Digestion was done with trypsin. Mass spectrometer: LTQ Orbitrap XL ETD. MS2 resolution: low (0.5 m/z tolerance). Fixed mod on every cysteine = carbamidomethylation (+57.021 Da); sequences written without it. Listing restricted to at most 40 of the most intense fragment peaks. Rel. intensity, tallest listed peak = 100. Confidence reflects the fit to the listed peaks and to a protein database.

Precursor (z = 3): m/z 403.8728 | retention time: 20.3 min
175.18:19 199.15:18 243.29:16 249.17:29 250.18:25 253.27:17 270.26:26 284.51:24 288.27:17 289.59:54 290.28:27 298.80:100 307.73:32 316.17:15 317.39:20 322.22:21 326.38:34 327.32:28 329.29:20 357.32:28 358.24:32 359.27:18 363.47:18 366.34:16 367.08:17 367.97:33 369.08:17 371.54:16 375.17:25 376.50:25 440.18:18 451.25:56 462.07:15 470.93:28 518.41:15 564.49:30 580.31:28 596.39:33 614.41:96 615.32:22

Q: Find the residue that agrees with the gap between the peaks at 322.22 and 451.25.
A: gap=129.03; residue=glutamate (E); residue mass=129.04

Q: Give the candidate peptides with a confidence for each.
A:
* LRPTQYEM(ox)R (near certain, 99%)

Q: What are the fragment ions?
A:
  298.80 b5²⁺
  614.41 y4
  451.25 y3
  596.39 b5
  307.73 y4²⁺
  470.93 y7²⁺
  270.26 b2
  615.32 y4 isotope
  322.22 y2
  175.18 y1
  518.41 b8²⁺

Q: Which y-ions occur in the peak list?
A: y1, y2, y3, y4 and y7.

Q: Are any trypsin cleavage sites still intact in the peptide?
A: No missed sites.

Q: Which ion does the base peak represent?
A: The peak at m/z 298.80 is b5²⁺: the first 5 residues (LRPTQ), charge 2+.

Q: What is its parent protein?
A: Putative 2-aminoethylphosphonate:pyruvateaminotransferase-likeprotein,putative (TCDM_03985, V5BMH1), residues 83 to 91.